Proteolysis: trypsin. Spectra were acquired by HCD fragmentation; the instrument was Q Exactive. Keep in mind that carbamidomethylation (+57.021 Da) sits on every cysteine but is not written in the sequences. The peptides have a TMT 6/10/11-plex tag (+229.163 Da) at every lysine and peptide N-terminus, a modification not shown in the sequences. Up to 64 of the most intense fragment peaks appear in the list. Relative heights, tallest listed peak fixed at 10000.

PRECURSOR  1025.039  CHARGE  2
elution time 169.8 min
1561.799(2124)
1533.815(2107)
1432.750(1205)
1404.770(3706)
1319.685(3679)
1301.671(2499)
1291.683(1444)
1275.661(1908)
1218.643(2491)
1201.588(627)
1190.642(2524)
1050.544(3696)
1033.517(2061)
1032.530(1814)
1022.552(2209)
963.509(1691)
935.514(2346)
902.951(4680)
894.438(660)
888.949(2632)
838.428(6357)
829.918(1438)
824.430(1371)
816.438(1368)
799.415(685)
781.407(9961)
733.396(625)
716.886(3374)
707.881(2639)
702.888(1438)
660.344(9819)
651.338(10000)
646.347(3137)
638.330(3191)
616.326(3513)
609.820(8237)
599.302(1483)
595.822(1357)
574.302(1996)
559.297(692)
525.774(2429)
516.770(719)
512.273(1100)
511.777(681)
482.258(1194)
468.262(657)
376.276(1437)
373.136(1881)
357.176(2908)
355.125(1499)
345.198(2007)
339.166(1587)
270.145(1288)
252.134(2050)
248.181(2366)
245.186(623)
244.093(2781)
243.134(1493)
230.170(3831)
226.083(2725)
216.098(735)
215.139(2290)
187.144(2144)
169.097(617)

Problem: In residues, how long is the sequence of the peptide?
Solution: 16 residues.

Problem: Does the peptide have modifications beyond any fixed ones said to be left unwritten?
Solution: No reportable modification.

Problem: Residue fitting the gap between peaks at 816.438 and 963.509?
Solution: The interval measures 147.071 and matches phenylalanine (F), residue mass 147.068.

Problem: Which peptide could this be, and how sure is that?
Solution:
1. DRDVTFSPATIENELI - near certain

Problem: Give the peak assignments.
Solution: 651.338 = b10-H2O²⁺, 781.407 = b12²⁺, 660.344 = b10²⁺, 609.820 = b9²⁺, 838.428 = b13²⁺, 902.951 = b14²⁺, 230.170 = cleaved tag, 1050.544 = b7, 1319.685 = b10, 616.326 = b3, 716.886 = b11²⁺, 357.176 = internal-IEN, 244.093 = internal-EN, 226.083 = internal-EN-H2O, 707.881 = b11-H2O²⁺, 1190.642 = a9, 1301.671 = b10-H2O, 1218.643 = b9, 935.514 = a6, 215.139 = internal-TI, 1022.552 = a7, 187.144 = internal-TI-CO, 1561.799 = b12, 1533.815 = a12, 1033.517 = b7-NH3, 252.134 = internal-PAT-H2O, 345.198 = b1, 574.302 = b8²⁺, 373.136 = internal-ENE, 1032.530 = b7-H2O, 963.509 = b6, 339.166 = internal-IEN-H2O, 355.125 = internal-ENE-H2O, 243.134 = internal-IE, 599.302 = b3-NH3, 1291.683 = a10, 829.918 = b13-NH3²⁺, 816.438 = b5, 270.145 = internal-PAT, 512.273 = internal-PATIE, 216.098 = internal-EN-CO, 799.415 = b5-NH3, 894.438 = b14-NH3²⁺, 245.186 = y2, 169.097 = internal-PA

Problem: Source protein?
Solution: Mesencephalic astrocyte-derived neurotrophic factor (MANF, P55145), residues 46 to 61.

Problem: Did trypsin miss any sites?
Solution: It contains 1, located after R2.

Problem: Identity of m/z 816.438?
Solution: Ion: b5. m/z: 816.438. Corresponds to the first 5 residues (DRDVT), charge 1+.

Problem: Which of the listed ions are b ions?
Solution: b1, b3, b5, b6, b7, b8, b9, b10, b11, b12, b13 and b14.